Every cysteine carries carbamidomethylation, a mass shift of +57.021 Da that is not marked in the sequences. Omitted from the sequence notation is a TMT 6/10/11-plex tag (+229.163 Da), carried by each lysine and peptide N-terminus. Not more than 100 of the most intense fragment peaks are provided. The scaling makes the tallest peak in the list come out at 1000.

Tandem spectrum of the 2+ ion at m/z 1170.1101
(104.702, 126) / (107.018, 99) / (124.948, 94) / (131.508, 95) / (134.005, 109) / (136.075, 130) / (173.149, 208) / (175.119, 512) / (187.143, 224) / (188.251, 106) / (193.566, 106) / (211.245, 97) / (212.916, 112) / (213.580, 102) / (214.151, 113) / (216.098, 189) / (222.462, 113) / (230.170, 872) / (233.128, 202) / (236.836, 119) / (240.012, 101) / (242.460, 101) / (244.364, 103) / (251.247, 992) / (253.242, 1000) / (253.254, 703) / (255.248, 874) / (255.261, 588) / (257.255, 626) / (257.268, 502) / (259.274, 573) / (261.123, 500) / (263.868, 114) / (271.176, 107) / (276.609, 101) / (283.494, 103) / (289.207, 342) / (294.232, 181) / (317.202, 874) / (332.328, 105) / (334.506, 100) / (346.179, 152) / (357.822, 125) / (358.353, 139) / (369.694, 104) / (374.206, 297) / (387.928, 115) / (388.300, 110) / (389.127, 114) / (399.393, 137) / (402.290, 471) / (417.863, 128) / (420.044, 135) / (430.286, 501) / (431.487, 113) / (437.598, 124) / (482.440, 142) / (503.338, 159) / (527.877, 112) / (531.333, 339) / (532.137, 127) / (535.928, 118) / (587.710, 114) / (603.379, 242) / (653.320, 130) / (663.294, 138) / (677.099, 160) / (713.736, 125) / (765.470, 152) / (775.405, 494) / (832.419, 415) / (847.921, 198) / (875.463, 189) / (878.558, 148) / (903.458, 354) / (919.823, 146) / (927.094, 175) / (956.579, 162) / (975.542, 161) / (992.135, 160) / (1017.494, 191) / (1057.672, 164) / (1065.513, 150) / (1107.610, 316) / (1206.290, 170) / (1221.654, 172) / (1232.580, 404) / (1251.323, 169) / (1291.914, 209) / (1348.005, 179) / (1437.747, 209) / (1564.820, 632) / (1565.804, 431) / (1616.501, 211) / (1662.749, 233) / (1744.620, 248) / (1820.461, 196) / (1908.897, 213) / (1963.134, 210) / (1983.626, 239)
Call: SLTEDGANTNPYLMTITLR
Est. probability: 99%
Modifications: only the fixed ones | Elemental formula: C98[13C]4H168N25[15N]O34S | Calculated monoisotopic mass: 2338.2042 Da | Precursor mass error: +0.6 ppm | Intensity explained: 33% | Protein match: Protocadherin 4 fat (AM593_06666, A0A3L5TS44) | Organism: Mytilus galloprovincialis | Order not fixed by the main ion series: E4-D5, P11-M14, T15-L18
Assignments: y(1) (175.12); y(5) (603.38); y(9) (1107.61); y(10) (1221.65); y(14) (1564.82); b(1) (317.20); b(2) (430.29); b(3) (531.33); b(5) (775.41); b(6) (832.42); b(7) (903.46); b(8) (1017.49); b(10) (1232.58); y(2)-17 (271.18); a(1) (289.21); a(2) (402.29); a(3) (503.34); a(7) (875.46); internal LMT (346.18); internal PYL (374.21); immonium Y (136.08); tag ion (230.17)

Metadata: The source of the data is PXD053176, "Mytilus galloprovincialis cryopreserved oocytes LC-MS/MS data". The sample comes from Mytilus galloprovincialis. Sample conditions: material: oocytes; multiplexed conditions: seawater control, DMSO 1.5 M, ethylene glycol 1.5 M, each cryoprotectant with flash freezing or monitored slow freezing; fraction: 5. Protease for the digest: trypsin. Run on LTQ Orbitrap Elite.